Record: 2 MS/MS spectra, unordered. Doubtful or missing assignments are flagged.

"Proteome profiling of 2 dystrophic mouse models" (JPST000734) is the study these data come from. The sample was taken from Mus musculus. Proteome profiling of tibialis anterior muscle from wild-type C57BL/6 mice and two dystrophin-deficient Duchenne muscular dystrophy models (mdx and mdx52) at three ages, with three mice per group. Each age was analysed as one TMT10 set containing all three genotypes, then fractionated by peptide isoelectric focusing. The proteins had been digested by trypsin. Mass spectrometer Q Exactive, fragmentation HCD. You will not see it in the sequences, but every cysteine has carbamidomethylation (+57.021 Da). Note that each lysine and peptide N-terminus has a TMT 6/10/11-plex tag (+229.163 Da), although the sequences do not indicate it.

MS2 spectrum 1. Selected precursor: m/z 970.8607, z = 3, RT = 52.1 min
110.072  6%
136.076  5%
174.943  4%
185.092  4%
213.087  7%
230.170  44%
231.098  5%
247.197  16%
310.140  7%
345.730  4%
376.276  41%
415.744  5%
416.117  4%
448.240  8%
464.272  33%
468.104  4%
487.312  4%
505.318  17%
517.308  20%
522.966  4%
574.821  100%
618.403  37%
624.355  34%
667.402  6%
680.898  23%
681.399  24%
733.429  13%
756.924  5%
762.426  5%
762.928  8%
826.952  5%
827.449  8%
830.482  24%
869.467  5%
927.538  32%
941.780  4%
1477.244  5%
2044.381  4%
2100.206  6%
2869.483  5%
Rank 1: W[Dioxidation]LKDDVLYETETPPDLEK [90%]
PTMs: dioxidation on W1 | Theoretical neutral mass: 2909.5519 Da | Explained intensity: 86% | Neutral mass: 2909.560 Da
Peak labels: 136.076 -> Y immonium, 185.092 -> PD-CO internal, 213.087 -> PD internal, 230.170 -> intact tag, 231.098 -> ET internal, 310.140 -> PPD internal, 376.276 -> y1, 415.744 -> y5²⁺, 448.240 -> b1, 464.272 -> y6²⁺, 487.312 -> y2-H2O, 505.318 -> y2, 517.308 -> b4²⁺, 574.821 -> b5²⁺, 618.403 -> y3, 624.355 -> b6²⁺, 680.898 -> b7²⁺, 681.399 -> b7²⁺ M+1, 733.429 -> y4, 762.426 -> b8²⁺, 762.928 -> b8²⁺ M+1, 826.952 -> b9²⁺, 827.449 -> b9²⁺ M+1, 830.482 -> y5, 927.538 -> y6

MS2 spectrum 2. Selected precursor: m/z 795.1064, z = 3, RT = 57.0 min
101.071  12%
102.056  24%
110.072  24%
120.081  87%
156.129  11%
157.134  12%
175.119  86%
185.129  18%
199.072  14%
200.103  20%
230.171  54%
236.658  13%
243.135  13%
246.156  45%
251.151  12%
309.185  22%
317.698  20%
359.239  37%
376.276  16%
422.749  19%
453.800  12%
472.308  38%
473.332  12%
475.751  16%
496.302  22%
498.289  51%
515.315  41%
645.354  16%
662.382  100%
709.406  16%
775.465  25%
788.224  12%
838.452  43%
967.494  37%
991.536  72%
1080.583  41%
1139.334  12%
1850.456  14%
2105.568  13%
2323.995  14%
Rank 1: QR[Deamidated]FLSELAQLEENVHLAR [80%]; or Q[Deamidated]RFLSELAQLEENVHLAR [15%]
Neutral mass: 2382.297 Da
Peak labels (top candidate): 101.071 -> Q immonium, 102.056 -> E immonium, 110.072 -> H immonium, 120.081 -> F immonium, 157.134 -> LA-CO internal, 175.119 -> y1, 185.129 -> LA internal, 200.103 -> AQ internal, 230.171 -> intact tag, 243.135 -> EL internal, 246.156 -> y2, 251.151 -> HL internal, 359.239 -> y3, 422.749 -> b5-H2O²⁺, 496.302 -> y4, 498.289 -> b2-NH3, 515.315 -> b2, 645.354 -> b3-NH3, 662.382 -> b3, 709.406 -> y6, 775.465 -> b4, 838.452 -> y7, 967.494 -> y8, 991.536 -> b6, 1080.583 -> y9